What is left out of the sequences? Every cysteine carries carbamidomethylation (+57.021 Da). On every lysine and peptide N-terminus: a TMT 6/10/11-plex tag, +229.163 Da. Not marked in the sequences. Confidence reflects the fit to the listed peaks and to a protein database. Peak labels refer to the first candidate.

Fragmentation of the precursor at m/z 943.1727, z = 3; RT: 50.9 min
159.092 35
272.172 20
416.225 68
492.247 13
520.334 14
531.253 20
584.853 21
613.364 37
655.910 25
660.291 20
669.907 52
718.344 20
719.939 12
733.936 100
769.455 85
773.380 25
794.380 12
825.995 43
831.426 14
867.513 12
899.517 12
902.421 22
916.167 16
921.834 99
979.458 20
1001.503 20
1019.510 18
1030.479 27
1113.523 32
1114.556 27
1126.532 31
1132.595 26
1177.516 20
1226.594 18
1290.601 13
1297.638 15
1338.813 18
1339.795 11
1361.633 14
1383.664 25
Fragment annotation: {"733.936": "b9^2+", "921.834": "prec-64^3+", "769.455": "b10^2+", "416.225": "y4", "669.907": "b8^2+", "825.995": "b11^2+", "613.364": "b7^2+", "1113.523": "y10-64", "1030.479": "y9", "773.380": "y7", "902.421": "y8", "584.853": "b6^2+", "660.291": "y6", "531.253": "y5", "272.172": "y2", "1177.516": "y10", "1338.813": "b8", "1297.638": "y12-64", "1361.633": "y12", "520.334": "b5^2+", "1290.601": "y11", "899.517": "b12^2+"}
Top hit: LKD(-18.01)LEEGIQALM(+15.99)QELEDGSPR 45% or LKDLE(-18.01)EGIQALM(+15.99)QELEDGSPR 35%
The peaks do not settle the modification site.
From protein: Somatotropin (Gh1, P01244) | Protein positions: 138-158 | Measured neutral mass: 2826.496 Da

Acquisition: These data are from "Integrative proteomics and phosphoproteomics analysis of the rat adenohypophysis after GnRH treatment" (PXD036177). The sample derives from Rattus norvegicus. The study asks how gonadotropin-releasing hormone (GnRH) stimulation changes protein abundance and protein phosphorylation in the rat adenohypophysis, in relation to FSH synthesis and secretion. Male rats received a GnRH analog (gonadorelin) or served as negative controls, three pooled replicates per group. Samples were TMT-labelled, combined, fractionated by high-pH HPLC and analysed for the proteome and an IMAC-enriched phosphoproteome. The sample: material: adenohypophysis; multiplexed conditions: negative control and GnRH (gonadorelin) treated. Protein cleavage by trypsin. Tandem mass spectra were obtained on Q Exactive HF by means of HCD fragmentation.